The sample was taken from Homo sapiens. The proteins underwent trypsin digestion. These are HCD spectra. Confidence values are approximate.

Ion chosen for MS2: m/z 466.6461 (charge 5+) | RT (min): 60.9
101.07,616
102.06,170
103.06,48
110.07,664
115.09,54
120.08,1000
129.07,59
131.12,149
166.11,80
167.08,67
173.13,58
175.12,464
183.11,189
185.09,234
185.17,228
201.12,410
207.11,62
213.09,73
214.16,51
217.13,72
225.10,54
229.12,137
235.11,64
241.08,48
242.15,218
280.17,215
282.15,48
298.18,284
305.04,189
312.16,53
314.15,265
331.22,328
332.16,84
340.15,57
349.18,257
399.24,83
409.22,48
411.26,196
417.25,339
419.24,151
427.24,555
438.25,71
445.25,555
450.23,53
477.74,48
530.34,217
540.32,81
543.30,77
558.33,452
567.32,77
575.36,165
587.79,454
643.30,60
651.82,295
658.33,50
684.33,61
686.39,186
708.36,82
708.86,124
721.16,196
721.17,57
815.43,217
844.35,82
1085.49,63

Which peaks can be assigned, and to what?
- y1+, 175.12
- y2+, 331.22
- y2++, 166.11
- y4+, 543.30
- y7++, 477.74
- y9++, 587.79
- y10++, 651.82
- y11++, 708.36
- b3+, 332.16
- b4+, 445.25
- b5+, 558.33
- b6+, 686.39
- b7+, 815.43
- y10-NH3++, 643.30
- b3-H2O+, 314.15
- b4-H2O+, 427.24
- b5-H2O+, 540.32
- a2+, 217.13
- a4+, 417.25
- a5+, 530.34
- int. PS-H2O, 167.08
- int. SL-CO, 173.13
- int. SL-H2O, 183.11
- int. PS, 185.09
- int. SL, 201.12
- int. PD, 213.09
- int. LQ-CO, 214.16
- int. EV, 229.12
- int. LQ, 242.15
- int. PSL-H2O, 280.17
- int. PSL, 298.18
- int. PSLL, 411.26
- immonium Q, 101.07
- immonium E, 102.06
- immonium H, 110.07
- immonium F, 120.08
- y11++ M+1, 708.86

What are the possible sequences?
  FPSLLQEVLQGYHHHPDRR, probability 0.98